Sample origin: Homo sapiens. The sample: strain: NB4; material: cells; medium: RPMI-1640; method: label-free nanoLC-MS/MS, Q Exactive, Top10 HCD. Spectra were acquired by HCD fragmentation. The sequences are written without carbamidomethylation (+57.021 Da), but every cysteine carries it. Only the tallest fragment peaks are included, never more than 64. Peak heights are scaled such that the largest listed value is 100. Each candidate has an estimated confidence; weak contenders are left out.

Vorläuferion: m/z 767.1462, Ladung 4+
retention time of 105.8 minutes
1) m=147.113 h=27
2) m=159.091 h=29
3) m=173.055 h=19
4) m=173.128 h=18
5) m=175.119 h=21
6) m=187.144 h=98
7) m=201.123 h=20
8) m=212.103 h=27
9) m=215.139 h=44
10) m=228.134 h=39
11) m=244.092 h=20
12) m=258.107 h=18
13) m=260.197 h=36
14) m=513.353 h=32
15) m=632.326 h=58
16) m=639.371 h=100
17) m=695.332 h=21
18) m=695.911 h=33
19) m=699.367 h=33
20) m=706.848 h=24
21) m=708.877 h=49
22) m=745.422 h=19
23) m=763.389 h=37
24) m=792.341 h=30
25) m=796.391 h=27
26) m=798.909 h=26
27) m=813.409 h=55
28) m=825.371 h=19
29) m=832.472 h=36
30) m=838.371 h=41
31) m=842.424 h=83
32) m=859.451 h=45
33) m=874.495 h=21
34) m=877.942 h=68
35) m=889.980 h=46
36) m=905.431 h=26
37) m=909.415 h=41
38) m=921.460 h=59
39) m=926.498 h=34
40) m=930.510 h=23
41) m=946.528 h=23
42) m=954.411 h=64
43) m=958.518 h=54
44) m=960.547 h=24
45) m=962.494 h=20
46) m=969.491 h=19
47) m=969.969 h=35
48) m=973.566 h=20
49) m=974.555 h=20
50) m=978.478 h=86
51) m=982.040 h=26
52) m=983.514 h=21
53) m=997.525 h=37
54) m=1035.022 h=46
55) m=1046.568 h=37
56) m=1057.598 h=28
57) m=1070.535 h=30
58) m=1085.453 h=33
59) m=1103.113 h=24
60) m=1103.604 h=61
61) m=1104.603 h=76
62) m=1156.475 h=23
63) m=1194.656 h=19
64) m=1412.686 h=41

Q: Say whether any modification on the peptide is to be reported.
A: Yes, modified as follows: deamidation on N22.

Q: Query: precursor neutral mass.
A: Neutral mass: 3064.556 Da; formula: (m/z − 1.00728) × 4.

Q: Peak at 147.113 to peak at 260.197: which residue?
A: The residue matching the gap of 113.084 is leucine or isoleucine (L/I), residue mass 113.084.

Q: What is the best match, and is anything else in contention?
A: TIQENLNLALNSASAIGCHVVN(+0.98)IGAEDLK (prob. 99%)

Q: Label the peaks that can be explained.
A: 147.113 -> y1, 260.197 -> y2, 632.326 -> y6, 1412.686 -> y13, 706.848 -> y13++, 763.389 -> y14++, 798.909 -> y15++, 842.424 -> y16++, 877.942 -> y17++, 921.460 -> y18++, 978.478 -> y19++, 1035.022 -> y20++, 1070.535 -> y21++, 215.139 -> b2, 699.367 -> b6, 813.409 -> b7, 926.498 -> b8, 997.525 -> b9, 969.969 -> y19-NH3++, 796.391 -> b7-NH3, 187.144 -> a2, 228.134 -> int. NL, 244.092 -> int. EN, 258.107 -> int. QE